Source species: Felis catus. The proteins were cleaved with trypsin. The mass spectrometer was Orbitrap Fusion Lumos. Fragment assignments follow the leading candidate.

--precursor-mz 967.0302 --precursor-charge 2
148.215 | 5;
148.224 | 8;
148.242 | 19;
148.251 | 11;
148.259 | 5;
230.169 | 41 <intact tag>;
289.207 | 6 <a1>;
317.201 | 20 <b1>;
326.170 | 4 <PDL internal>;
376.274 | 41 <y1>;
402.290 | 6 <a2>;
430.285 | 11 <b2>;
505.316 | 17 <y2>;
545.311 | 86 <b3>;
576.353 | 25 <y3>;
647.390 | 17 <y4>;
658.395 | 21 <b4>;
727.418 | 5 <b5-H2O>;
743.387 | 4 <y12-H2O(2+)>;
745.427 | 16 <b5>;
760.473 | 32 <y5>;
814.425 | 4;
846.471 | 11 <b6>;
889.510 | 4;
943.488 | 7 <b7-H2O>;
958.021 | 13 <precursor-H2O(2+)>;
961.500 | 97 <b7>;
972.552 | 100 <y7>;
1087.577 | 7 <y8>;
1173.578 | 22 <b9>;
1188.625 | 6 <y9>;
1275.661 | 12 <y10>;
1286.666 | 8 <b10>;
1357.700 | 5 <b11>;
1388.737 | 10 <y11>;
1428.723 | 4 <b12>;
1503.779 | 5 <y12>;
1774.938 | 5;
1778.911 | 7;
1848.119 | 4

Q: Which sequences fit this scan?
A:
1. [+229.1629]-SLDLSTDPDLAAEK[+229.1629] | 0.99